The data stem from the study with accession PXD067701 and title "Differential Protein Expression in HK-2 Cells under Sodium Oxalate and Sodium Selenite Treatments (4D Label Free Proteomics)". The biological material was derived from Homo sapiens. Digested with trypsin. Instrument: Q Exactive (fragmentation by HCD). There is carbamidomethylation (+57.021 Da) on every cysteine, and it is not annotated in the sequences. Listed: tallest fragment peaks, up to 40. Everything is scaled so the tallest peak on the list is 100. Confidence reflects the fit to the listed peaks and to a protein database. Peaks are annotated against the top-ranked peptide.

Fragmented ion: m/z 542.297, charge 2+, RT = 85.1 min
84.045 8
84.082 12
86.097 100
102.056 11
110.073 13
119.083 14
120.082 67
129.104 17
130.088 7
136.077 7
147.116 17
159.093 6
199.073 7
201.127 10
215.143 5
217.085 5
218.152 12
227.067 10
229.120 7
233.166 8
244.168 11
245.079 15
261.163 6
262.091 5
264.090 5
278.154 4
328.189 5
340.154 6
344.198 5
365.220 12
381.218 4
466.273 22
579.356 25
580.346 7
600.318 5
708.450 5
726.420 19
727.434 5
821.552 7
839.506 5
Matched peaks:
y1	147.116
y2	218.152
y3	365.220
y4	466.273
y5	579.356
y6	726.420
y7	839.506
b2	245.079
y1-H2O	129.104
y1-NH3	130.088
y2-NH3	201.127
b2-H2O	227.067
b3-H2O	340.154
b5-H2O	600.318
a1	102.056
a2	217.085
int(LT)	215.143
int(DL)	229.120
int(LF-CO)	233.166
int(LF)	261.163
immonium E-H2O	84.045
immonium K-NH3	84.082
immonium L/I	86.097
immonium F	120.082
ID: EDLFLTFAK
Est. probability: 99%
Runners-up: none
PTMs: none; Chemical formula: C52H78N10O15; Theoretical neutral mass: 1082.5648 Da; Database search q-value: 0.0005; Taxon: Homo sapiens; Observed mass: 1082.579 Da; Termini: one end was not made by the enzyme; Residues whose order the peaks leave open: E1-D2